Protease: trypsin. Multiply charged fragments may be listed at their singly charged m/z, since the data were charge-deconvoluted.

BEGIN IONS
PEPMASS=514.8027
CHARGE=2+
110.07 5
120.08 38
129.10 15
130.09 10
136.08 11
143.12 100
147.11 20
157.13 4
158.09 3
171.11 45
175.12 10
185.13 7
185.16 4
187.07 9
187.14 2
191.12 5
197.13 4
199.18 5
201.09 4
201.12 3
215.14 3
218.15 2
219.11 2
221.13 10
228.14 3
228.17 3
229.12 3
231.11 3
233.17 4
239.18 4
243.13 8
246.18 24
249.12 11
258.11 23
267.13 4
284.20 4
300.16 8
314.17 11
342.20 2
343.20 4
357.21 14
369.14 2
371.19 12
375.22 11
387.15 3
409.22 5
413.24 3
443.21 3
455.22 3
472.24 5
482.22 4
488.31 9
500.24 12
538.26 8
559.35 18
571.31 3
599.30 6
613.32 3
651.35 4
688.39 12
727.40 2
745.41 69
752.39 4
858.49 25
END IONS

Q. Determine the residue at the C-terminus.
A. Lysine, symbol K.

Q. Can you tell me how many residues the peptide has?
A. 10 residues long.

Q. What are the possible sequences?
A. GLLGEALEVK
Certainty: 99%

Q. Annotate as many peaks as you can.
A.
y1 147.11
y2 246.18
y3 375.22
y4 488.31
y5 559.35
y6 688.39
y7 745.41
y8 858.49
b2 171.11
b3 284.20
y1-H2O 129.10
y1-NH3 130.09
y2-H2O 228.17
y3-H2O 357.21
y7-H2O 727.40
a2 143.12
AL-CO internal 157.13
AL internal 185.13
GE internal 187.07
EA internal 201.09
EV-CO internal 201.12
LE-CO internal 215.14
EV internal 229.12
LE internal 243.13
GEA internal 258.11
LGE internal 300.16
EAL internal 314.17
LEV internal 342.20
LGEA internal 371.19
LLGE internal 413.24
EALE internal 443.21

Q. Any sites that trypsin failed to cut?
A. Zero missed sites.

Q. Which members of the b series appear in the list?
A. b2 and b3.

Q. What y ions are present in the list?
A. y1, y2, y3, y4, y5, y6, y7 and y8.

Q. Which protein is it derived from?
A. Elongator complex protein 2 (LOC118266667, A0A9R0D0C2, Spodoptera frugiperda), residues 681 to 690.